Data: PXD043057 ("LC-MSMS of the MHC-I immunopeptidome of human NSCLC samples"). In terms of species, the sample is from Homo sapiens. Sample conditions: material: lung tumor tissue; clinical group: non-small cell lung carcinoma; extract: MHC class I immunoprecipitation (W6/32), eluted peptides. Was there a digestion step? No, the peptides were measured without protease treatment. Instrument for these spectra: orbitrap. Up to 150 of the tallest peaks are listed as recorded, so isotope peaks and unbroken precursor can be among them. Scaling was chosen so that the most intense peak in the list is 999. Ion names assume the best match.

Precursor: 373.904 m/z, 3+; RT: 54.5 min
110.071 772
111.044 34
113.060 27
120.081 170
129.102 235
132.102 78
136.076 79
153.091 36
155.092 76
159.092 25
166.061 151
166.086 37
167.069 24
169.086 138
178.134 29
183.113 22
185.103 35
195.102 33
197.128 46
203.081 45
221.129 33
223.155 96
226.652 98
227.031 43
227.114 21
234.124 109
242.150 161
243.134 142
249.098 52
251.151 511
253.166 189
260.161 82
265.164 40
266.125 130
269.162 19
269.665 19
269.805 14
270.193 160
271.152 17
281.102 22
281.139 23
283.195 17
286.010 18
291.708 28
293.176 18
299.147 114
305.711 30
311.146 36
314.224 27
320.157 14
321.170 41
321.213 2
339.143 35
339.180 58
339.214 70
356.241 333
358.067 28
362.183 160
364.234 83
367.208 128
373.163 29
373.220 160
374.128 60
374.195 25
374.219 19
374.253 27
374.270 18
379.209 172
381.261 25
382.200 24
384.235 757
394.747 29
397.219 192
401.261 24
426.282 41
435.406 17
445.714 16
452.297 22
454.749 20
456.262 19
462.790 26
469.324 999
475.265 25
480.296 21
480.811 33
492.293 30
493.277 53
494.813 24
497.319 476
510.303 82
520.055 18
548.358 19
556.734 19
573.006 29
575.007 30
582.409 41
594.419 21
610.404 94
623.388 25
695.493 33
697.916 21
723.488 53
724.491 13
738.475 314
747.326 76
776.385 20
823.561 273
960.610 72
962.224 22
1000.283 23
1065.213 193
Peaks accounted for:
- 110.07: imm(H)
- 132.10: y1+
- 242.15: y2-H2O+
- 243.13: y2-NH3+
- 253.17: b2-NH3+
- 260.16: y2+
- 270.19: b2+
- 356.24: a3+
- 364.23: internal LLH
- 367.21: b3-NH3+
- 379.21: y3-H2O+
- 384.24: b3+
- 397.22: y3+
- 469.32: a4+
- 480.30: b4-NH3+
- 492.29: y4-H2O+
- 493.28: y4-NH3+
- 497.32: b4+
- 510.30: y4+
- 582.41: a5+
- 610.40: b5+
- 623.39: y5+
- 695.49: a6+
- 723.49: b6+
- 724.49: b6+ isotope
Hits: {"IRNILLHQL": 0.99}
Monoisotopic mass: 1118.6924 Da
Explained intensity: 51%
From protein: 2'-5'-oligoadenylate synthase 2 (OAS2, P29728)
Protein positions: 276-284
Species: Homo sapiens
Neutral mass: 1118.690 Da
Order taken from the database: I1-R2